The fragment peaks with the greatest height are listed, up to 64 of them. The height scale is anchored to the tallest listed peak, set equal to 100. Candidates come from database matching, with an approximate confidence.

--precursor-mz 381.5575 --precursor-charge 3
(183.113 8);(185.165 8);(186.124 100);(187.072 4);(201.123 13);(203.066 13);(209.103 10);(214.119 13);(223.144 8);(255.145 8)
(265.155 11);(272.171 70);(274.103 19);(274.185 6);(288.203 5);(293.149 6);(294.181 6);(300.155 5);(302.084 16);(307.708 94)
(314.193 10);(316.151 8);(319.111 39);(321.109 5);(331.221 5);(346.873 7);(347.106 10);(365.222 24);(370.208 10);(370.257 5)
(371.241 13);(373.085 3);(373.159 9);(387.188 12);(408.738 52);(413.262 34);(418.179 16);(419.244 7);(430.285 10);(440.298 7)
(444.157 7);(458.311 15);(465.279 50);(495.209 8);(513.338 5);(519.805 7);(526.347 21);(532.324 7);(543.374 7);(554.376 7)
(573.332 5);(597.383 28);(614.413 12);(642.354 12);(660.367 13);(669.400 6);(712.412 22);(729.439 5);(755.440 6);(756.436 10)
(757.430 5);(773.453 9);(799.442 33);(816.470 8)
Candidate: NVLSDALVRR
Certainty: 0.90
Runners-up: none in contention
Theoretical neutral mass: 1141.6568 Da
Mass error: -5.3 ppm
Bonds covered: 7 of 9
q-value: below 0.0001
Protein match: Small ribosomal subunit protein eS1 (LmxM_34_0400a_1, E8NHI0)
Position in protein: 194-203
Organism: Leishmania mexicana
Stretches of unproven order: N1-V2
Interpreted peaks: {"183.11": "int(LS-H2O)", "186.12": "a2", "187.07": "int(DA)", "201.12": "int(LS)", "203.07": "int(SD)", "214.12": "b2", "274.10": "int(SDA)", "300.16": "int(DAL)", "307.71": "y5++", "314.19": "y2-NH3", "316.15": "int(LSD)", "331.22": "y2", "365.22": "y6++", "387.19": "int(LSDA)", "408.74": "y7++", "413.26": "y3-NH3", "430.29": "y3", "440.30": "int(ALVR)", "465.28": "y8++", "526.35": "y4-NH3", "543.37": "y4", "597.38": "y5-NH3", "614.41": "y5", "712.41": "y6-NH3", "729.44": "y6", "799.44": "y7-NH3", "816.47": "y7"}

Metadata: Taxon: Leishmania mexicana MHOM/GT/2001/U1103. Sample details: strain: MHOM/GT/2001/U1103 Cas9 T7; material: flagellar skeletons (axonemes) of promastigotes; genotype: parental (Cas9 T7); extract: detergent- and salt-insoluble flagellar skeleton fraction. Digestion of the proteins employed trypsin. Fragmentation by HCD; spectra measured on Q Exactive.